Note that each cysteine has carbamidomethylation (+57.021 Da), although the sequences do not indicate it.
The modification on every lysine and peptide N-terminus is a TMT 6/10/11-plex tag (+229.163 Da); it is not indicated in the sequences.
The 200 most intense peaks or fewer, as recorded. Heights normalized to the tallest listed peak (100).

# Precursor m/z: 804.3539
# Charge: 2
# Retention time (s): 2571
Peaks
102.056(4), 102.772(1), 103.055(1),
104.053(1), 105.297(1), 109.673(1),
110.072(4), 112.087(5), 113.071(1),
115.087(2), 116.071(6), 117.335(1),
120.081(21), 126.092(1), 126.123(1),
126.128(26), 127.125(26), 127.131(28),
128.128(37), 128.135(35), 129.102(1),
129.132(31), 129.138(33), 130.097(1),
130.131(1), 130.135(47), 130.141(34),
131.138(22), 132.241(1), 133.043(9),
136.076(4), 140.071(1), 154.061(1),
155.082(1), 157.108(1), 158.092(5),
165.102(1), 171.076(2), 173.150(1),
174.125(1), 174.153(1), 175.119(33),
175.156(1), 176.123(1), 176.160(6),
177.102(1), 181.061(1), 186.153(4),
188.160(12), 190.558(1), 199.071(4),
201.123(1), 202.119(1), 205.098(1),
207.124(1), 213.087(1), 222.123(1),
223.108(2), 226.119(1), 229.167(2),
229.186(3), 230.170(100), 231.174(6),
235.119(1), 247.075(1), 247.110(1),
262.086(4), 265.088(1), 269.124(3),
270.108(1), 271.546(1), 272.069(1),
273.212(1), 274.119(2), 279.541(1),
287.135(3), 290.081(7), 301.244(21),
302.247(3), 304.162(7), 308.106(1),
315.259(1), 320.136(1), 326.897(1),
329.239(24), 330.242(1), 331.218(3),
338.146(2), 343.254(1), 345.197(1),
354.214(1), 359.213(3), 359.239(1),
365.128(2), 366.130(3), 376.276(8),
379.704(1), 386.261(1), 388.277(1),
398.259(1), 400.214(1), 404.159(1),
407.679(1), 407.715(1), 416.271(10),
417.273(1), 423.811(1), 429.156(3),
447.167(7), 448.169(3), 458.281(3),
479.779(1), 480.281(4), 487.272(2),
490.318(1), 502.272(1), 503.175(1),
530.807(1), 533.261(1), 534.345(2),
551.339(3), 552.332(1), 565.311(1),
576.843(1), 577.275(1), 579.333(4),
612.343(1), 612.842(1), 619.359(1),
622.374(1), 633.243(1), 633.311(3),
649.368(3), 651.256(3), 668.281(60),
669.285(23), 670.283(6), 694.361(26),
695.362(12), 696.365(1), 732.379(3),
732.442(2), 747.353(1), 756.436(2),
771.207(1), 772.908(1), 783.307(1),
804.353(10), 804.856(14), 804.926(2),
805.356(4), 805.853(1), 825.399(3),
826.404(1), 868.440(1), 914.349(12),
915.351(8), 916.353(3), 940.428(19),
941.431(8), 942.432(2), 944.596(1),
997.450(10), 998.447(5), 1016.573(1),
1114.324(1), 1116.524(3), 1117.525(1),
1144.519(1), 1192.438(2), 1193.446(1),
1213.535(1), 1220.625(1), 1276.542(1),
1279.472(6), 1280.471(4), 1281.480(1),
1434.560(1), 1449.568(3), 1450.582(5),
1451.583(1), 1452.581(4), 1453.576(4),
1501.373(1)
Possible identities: {"VSYDMDGFCER": "near certain, 99%"}
PTMs: only the fixed ones | Theoretical neutral mass: 1606.6959 Da | Matched intensity: 82% | Bonds covered: 10 of 10 | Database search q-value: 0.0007 | From protein: Unconventional myosin-Ie (Myo1e, E9Q634) | Position in protein: 511-521 | Protein's organism: Mus musculus | Order not fixed by the main ion series: none
Assignments: {"102.056": "imm E", "104.053": "imm M", "112.087": "imm R-NH3", "120.081": "imm F", "126.123": "reporter ion", "126.128": "reporter ion", "127.125": "reporter ion", "127.131": "reporter ion", "128.128": "reporter ion", "128.135": "reporter ion", "129.132": "reporter ion", "129.138": "reporter ion", "130.131": "reporter ion", "130.135": "reporter ion", "130.141": "reporter ion", "131.138": "reporter ion", "133.043": "imm C(cam)", "136.076": "imm Y", "157.108": "y1-H2O", "158.092": "y1-NH3", "175.119": "y1", "176.123": "y1 13C", "177.102": "int. GF-CO", "205.098": "int. GF", "230.170": "cleaved tag", "231.174": "cleaved tag 13C", "247.075": "int. DM", "262.086": "int. CE-CO", "272.069": "int. CE-H2O", "287.135": "y2-NH3", "290.081": "int. CE", "301.244": "a1", "302.247": "a1 13C", "304.162": "y2", "308.106": "int. FC", "329.239": "b1", "330.242": "b1 13C", "365.128": "int. GFC", "366.130": "int. SYD", "388.277": "a2", "398.259": "b2-H2O", "416.271": "b2", "417.273": "b2 13C", "447.167": "y3-NH3", "448.169": "y3-NH3 13C", "551.339": "a3", "579.333": "b3", "651.256": "y5-NH3", "668.281": "y5", "669.285": "y5 13C", "670.283": "y5 13C2", "694.361": "b4", "695.362": "b4 13C", "696.365": "b4 13C2", "783.307": "y6", "804.353": "prec++", "804.856": "prec++ 13C", "805.356": "prec++ 13C2", "805.853": "prec++ 13C3", "825.399": "b5", "826.404": "b5 13C", "914.349": "y7", "915.351": "y7 13C", "916.353": "y7 13C2", "940.428": "b6", "941.431": "b6 13C", "942.432": "b6 13C2", "997.450": "b7", "998.447": "b7 13C", "1116.524": "a8", "1117.525": "a8 13C", "1144.519": "b8", "1192.438": "y9", "1193.446": "y9 13C", "1279.472": "y10", "1280.471": "y10 13C", "1281.480": "y10 13C2"}

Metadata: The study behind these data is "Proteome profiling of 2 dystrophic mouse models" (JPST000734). Organism(s): Mus musculus. Sample details: strain: C57BL/6 background; material: tibialis anterior muscle; health: mixed: healthy and Duchenne muscular dystrophy models; time: 80 weeks of age; multiplexed genotypes: wild type, mdx, mdx52 (3 mice each); fraction: IEF fraction 17. Enzyme: trypsin. Note that the data were acquired on Q Exactive with HCD fragmentation.